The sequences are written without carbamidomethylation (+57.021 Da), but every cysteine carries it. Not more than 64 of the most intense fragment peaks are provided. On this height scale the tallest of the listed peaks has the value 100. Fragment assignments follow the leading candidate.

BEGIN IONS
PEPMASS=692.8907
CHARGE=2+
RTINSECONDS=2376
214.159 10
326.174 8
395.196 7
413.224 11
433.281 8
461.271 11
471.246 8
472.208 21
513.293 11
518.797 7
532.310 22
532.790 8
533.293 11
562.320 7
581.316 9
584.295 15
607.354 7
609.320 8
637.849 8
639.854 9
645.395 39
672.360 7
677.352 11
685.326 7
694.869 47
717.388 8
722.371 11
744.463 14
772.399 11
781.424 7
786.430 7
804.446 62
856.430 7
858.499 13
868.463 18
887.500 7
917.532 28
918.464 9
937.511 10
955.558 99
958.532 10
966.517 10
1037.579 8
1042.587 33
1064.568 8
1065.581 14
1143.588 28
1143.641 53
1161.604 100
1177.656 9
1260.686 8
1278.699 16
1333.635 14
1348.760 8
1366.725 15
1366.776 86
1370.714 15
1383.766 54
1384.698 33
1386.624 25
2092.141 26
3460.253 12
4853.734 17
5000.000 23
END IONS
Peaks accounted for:
| m/z | ion |
|---|---|
| 461.271 | y4 |
| 532.310 | y5 |
| 645.395 | y6 |
| 744.463 | y7 |
| 858.499 | y8 |
| 955.558 | y9 |
| 1042.587 | y10 |
| 1143.641 | y11 |
| 513.293 | y10-NH3++ |
| 326.174 | b3-NH3 |
| 214.159 | a2 |
Peptide matches:
- QITSPNVIASQVK (secure, 99%)
Formula: C60H105N17O20; Precursor mass error: -3.8 ppm; Backbone bonds with an ion: 8 of 12

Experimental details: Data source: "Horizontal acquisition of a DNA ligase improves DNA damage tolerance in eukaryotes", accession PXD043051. Sample organism: Adineta vaga. Sample details: material: whole animal soluble protein extract. Cleaved with trypsin. Instrument of acquisition: timsTOF Pro.